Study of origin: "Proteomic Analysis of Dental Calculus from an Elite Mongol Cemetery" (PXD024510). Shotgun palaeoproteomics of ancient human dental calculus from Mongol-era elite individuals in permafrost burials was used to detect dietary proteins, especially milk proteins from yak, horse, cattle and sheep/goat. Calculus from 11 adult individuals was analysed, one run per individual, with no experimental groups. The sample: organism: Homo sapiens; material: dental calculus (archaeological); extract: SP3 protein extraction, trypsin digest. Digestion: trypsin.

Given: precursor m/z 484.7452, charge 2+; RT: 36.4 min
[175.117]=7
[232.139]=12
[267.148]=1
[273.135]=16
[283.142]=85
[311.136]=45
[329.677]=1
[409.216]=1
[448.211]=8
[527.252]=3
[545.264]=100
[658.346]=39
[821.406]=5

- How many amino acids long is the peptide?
  It contains 8 residues.

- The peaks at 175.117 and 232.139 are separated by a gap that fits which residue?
  Delta = 57.022; match: glycine (G) (residue mass 57.021).

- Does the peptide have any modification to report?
  No reportable modification.

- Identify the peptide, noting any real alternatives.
  FYLPSEGR
Posterior probability: 0.99

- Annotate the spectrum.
  - 175.117: y1+
- 232.139: y2+
- 273.135: y5++
- 283.142: a2+
- 311.136: b2+
- 329.677: y6++
- 448.211: y4+
- 527.252: y5-H2O+
- 545.264: y5+
- 658.346: y6+
- 821.406: y7+

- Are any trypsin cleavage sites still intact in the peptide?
  No site was missed.

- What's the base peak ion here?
  The peak at m/z 545.264 is y5+: the last 5 residues (PSEGR), charge 1+.

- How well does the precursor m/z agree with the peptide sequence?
  m/z (calc) = 484.7454; error = -0.5 ppm.

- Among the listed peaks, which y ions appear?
  y1, y2, y4, y5, y6 and y7.